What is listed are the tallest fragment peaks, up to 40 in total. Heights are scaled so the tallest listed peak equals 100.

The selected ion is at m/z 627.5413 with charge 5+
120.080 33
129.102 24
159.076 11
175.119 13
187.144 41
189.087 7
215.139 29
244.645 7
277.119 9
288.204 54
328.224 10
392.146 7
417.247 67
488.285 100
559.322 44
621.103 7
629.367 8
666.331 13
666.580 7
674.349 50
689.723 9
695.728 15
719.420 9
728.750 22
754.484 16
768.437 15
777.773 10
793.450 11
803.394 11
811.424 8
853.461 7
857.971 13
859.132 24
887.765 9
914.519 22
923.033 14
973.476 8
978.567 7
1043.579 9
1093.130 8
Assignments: 175.119 -> y1 +R, 288.204 -> y2 +I, 417.247 -> y3 +E, 488.285 -> y4 +A, 244.645 -> y4^2, 559.322 -> y5 +A, 674.349 -> y6 +D, 803.394 -> y7 +E, 215.139 -> b2 +TL, 328.224 -> b3 +L, 754.484 -> b7, 793.450 -> b14^2, 857.971 -> b15^2 +E, 914.519 -> b16^2 +L, 978.567 -> b17^2 +K, 695.728 -> b18^3 +E, 728.750 -> b19^3 +V, 777.773 -> b20^3 +F, 859.132 -> b22^3 +ED, 187.144 -> a2, 277.119 -> int FE, 392.146 -> int FED, 120.080 -> imm. F
Candidate: TLLAKNLPYKVTQDELKEVFEDAAEIR
Posterior probability: 99%
PTMs: none | Formula: C141H229N35O45 | Protein's organism: Homo sapiens

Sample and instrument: Source species: Homo sapiens. Experimental condition: strain: HAP1; material: cells; genotype: ADO knockout, transfected with JUNB-FLAG plasmid; health: chronic myelogenous leukemia derived cell line; treatment: non-targeting control siRNA; dose: 25 nM siRNA; medium: IMDM; extract: JUNB-FLAG immunoprecipitation (Flag-Trap), Arg-C digest. The spectra come from Orbitrap Eclipse, and fragmentation was by HCD.